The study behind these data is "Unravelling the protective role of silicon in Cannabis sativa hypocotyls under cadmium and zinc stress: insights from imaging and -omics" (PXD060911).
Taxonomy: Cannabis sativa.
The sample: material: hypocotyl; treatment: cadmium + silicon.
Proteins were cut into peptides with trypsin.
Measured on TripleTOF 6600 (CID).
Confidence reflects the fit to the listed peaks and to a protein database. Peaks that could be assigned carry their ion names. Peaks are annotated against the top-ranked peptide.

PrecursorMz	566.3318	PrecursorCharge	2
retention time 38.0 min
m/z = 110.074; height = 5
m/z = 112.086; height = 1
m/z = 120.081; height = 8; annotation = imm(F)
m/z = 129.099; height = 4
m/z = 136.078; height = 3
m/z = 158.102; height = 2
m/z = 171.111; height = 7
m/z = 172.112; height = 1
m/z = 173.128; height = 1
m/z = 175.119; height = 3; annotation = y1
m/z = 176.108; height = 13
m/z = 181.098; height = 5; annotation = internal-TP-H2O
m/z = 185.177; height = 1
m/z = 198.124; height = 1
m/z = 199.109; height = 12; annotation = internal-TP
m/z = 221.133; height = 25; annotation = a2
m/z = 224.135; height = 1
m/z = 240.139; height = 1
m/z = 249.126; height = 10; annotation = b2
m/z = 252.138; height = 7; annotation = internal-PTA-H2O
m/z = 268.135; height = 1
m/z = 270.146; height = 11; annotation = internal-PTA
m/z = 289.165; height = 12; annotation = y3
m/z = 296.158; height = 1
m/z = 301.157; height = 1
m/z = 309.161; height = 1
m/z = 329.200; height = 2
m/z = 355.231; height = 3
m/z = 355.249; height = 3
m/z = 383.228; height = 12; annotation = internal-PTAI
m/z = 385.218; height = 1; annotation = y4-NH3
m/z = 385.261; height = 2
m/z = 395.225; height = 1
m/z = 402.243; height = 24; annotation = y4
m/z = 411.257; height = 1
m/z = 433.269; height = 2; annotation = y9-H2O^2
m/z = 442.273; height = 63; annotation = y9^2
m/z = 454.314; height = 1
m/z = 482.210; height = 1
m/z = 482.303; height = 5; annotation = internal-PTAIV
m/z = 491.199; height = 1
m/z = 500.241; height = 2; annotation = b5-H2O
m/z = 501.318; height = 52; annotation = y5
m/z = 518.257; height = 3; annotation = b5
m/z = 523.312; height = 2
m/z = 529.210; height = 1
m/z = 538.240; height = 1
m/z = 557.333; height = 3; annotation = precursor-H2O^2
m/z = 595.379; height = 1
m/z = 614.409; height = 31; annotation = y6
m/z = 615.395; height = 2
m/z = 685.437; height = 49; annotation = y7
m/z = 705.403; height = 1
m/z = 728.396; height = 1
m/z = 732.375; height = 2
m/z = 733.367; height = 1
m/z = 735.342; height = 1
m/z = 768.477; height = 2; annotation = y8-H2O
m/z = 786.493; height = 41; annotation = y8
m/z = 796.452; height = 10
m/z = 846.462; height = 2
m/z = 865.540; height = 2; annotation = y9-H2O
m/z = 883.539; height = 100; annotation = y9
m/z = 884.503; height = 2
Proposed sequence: FTPTAIVIGGR (99%)
Modifications: none | Calculated monoisotopic mass: 1130.6448 Da | Share of listed intensity explained: 83% | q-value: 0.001 | Neutral mass: 1130.649 Da | Stretches of unproven order: F1-T2